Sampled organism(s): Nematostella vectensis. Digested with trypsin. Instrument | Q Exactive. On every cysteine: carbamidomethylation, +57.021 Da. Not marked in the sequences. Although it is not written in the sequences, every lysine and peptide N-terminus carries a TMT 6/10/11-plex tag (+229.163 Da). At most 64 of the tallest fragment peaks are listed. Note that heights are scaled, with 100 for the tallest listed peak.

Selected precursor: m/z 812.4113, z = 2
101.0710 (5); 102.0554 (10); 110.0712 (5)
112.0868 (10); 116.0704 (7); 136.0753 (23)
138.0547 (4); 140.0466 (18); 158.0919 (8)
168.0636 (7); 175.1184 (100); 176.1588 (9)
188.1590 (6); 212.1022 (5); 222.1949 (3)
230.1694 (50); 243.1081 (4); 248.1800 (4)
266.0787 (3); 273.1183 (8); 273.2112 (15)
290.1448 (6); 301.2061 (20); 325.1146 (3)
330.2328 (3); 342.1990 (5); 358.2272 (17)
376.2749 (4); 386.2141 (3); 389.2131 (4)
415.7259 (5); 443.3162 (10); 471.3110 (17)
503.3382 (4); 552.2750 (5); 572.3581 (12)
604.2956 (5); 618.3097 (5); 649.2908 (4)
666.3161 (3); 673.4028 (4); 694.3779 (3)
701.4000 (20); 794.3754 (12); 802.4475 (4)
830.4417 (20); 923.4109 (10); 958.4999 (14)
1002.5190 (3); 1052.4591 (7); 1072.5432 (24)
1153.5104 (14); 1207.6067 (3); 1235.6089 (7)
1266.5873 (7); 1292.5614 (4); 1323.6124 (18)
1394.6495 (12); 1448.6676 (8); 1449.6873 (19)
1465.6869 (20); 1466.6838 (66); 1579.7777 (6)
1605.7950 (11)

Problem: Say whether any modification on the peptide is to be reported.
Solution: None to report.

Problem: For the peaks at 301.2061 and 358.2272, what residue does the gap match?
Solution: The peaks are 57.0211 apart, matching glycine (G) with residue mass 57.0215.

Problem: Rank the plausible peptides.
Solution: AGLTEEQNYVDR
Confidence: 0.99

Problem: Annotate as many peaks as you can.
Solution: imm Q 101.0710 | imm E 102.0554 | imm R-17 112.0868 | imm Y 136.0753 | y1-17 158.0919 | y1 175.1184 | tag ion 230.1694 | int QN 243.1081 | y2-17 273.1183 | a1 273.2112 | y2 290.1448 | b1 301.2061 | a2 330.2328 | b2 358.2272 | y3 389.2131 | a3 443.3162 | b3 471.3110 | y4 552.2750 | b4 572.3581 | y5-17 649.2908 | y5 666.3161 | a5 673.4028 | b5 701.4000 | y6 794.3754 | a6 802.4475 | b6 830.4417 | y7 923.4109 | b7 958.4999 | y8 1052.4591 | b8 1072.5432 | y9 1153.5104 | a9 1207.6067 | b9 1235.6089 | y10 1266.5873 | y11 1323.6124 | b11 1449.6873

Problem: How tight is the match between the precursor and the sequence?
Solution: -1.4 ppm, based on a calculated m/z of 812.4124.